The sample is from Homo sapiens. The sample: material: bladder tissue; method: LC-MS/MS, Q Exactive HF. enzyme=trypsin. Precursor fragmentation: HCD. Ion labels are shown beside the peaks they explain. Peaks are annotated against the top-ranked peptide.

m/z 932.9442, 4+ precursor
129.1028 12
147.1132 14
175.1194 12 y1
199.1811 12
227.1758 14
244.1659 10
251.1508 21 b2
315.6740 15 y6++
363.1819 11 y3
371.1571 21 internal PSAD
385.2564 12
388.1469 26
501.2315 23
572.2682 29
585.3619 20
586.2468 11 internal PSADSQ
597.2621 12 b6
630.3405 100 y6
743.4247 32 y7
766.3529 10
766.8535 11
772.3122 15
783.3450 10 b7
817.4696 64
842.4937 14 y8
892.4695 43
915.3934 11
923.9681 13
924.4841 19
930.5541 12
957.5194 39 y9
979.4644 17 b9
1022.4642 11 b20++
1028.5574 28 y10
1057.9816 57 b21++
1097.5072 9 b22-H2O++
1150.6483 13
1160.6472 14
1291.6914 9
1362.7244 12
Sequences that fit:
1. LHSSGDWPVPQAHADTGETGAPSADSQADVIPAVMGR selected as M+1 (probable)
Chemical formula: C158H243N47O56S
Theoretical neutral mass: 3726.7333 Da
Explained intensity: 50%
From protein: Molybdenum cofactor sulfurase (MOCOS, Q96EN8)
Residues: 490-526
Residues the ladder does not order: L1-H2, S3-D6, P8-V9, P10-G20, P22-Q27, P32-V34, M35-G36